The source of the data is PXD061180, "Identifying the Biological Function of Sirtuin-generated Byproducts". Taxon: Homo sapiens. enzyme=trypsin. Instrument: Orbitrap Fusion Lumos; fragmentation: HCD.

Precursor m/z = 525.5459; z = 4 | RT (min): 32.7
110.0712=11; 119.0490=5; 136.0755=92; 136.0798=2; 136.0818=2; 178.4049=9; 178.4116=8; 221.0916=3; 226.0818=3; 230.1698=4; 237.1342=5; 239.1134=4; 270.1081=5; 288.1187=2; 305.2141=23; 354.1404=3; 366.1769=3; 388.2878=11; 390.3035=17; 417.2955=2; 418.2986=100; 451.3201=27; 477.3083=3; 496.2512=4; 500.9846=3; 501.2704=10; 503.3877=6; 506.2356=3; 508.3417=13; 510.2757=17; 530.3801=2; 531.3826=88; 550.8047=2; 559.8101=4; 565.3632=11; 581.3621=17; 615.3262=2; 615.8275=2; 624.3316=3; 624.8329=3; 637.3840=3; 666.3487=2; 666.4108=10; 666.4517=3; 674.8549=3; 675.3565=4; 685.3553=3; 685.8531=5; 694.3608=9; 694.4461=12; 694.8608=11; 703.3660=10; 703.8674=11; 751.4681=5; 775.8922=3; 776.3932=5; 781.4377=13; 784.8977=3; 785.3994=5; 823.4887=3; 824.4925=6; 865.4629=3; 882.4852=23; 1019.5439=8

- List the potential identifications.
  (+304.21)-LLYGTEVHTDTNK(+304.21) (very strong)

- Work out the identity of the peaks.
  {"110.0712": "Imm-H", "136.0755": "Imm-Y", "221.0916": "internal-YG", "237.1342": "internal-VH", "239.1134": "internal-HT", "270.1081": "internal-GTE-H2O", "288.1187": "internal-GTE", "305.2141": "whole tag", "354.1404": "internal-HTD", "366.1769": "internal-EVH", "390.3035": "a1", "418.2986": "b1", "451.3201": "y1", "501.2704": "y6-H2O++", "503.3877": "a2", "510.2757": "y6++", "531.3826": "b2", "550.8047": "y7-H2O++", "559.8101": "y7++", "565.3632": "y2", "615.3262": "y8-H2O++", "615.8275": "y8-H2O++ 13C", "624.3316": "y8++", "624.8329": "y8++ 13C", "666.3487": "y9-NH3++", "666.4108": "y3", "666.4517": "a3", "674.8549": "y9++", "675.3565": "y9++ 13C", "694.3608": "y10-H2O++", "694.4461": "b3", "694.8608": "y10-H2O++ 13C", "703.3660": "y10++", "703.8674": "y10++ 13C", "751.4681": "b4", "775.8922": "y11-H2O++", "776.3932": "y11-H2O++ 13C", "781.4377": "y4", "784.8977": "y11++", "785.3994": "y11++ 13C", "865.4629": "y5-NH3", "882.4852": "y5", "1019.5439": "y6"}

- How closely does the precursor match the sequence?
  Using the theoretical m/z of 525.5462, one obtains an error of -0.5 ppm.

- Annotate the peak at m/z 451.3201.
  It is y1 at m/z 451.3201: the last residue (K), charge 1+.

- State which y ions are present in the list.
  y1, y2, y3, y4, y5, y6, y7, y8, y9, y10 and y11.

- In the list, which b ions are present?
  b1, b2, b3 and b4.